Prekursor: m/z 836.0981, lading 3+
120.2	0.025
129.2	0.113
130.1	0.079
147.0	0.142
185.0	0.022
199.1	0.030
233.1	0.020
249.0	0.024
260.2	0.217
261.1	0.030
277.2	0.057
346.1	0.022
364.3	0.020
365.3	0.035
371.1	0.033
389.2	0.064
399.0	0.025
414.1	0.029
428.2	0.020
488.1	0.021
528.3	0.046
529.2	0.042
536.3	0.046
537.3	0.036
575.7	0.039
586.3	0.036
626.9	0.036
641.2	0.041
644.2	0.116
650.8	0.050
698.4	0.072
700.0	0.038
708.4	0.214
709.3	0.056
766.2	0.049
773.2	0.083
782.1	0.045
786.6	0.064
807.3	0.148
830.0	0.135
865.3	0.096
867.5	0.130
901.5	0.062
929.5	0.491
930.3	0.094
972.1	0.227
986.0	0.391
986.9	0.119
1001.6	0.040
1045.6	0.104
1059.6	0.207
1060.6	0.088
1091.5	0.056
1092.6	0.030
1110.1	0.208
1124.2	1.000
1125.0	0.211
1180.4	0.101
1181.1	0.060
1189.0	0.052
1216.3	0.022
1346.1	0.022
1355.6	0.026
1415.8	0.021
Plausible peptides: {"IASRTDELREEDVGTGAGLFEIK": "99%"}
Modified residues: none
Chemical formula: C107H176N30O39
Theoretical neutral mass: 2505.2711 Da
Precursor error: +0.5 ppm
Bonds covered: 14 of 22
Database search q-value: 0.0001
Residues whose order the peaks leave open: I1-A2, S3-R4, T5-D6, L8-E10, V13-G14, T15-G16, A17-G18
Peak labels: 147.0 (y1); 260.2 (y2); 389.2 (y3); 536.3 (y4); 1091.5 (y11); 867.5 (y16^2); 185.0 (b2); 428.2 (b4); 644.2 (b6); 773.2 (b7); 586.3 (b10^2); 650.8 (b11^2); 708.4 (b12^2); 786.6 (b14^2); 865.3 (b16^2); 929.5 (b18^2); 986.0 (b19^2); 1059.6 (b20^2); 1124.2 (b21^2); 1180.4 (b22^2); 129.2 (y1-H2O); 371.1 (y3-H2O); 830.0 (precursor-H2O^3); 1092.6 (y11+i)

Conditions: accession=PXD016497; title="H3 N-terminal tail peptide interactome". Sample species: Xenopus laevis. The sample: material: egg extract; extract: biotinylated H3.3 N-terminal tail peptide pull-down, streptavidin beads. The protease used was trypsin. Spectra from Orbitrap Fusion, fragmentation method HCD. Fragments were measured at unit resolution, so match them within 0.5 m/z.